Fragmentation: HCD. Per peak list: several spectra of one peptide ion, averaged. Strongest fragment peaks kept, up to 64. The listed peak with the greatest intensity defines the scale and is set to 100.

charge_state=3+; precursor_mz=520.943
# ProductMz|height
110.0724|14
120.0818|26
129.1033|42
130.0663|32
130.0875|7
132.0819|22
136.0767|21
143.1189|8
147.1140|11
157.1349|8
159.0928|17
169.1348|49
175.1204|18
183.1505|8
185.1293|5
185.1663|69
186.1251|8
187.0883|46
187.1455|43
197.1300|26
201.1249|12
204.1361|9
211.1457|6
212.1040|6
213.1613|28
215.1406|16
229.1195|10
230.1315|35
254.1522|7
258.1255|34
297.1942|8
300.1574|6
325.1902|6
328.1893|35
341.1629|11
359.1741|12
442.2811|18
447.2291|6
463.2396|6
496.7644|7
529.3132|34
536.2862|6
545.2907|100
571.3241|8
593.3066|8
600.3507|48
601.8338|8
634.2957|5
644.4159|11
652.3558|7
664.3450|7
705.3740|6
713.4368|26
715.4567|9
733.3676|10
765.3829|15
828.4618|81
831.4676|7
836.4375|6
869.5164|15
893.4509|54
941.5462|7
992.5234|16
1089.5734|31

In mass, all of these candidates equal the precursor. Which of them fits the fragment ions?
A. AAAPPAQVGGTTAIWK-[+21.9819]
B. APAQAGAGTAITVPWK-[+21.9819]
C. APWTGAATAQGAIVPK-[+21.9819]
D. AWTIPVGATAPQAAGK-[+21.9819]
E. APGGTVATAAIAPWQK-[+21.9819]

D
The b and y ions that match come to 0 for A, 2 for B, 0 for C, 13 for D and 0 for E.

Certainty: firm
Fragment ions: 159.09 is Imm-W; 230.13 is a2; 254.15 is int PVG; 258.13 is b2; 325.19 is int PVGA; 341.16 is b3-H2O; 359.17 is b3; 447.23 is y10++; 496.76 is y11++; 536.29 is y12-H2O++; 545.29 is y12++; 593.31 is y6; 601.83 is y13++; 652.36 is y14++; 664.35 is y7; 836.44 is y9; 893.45 is y10; 992.52 is y11; 1089.57 is y12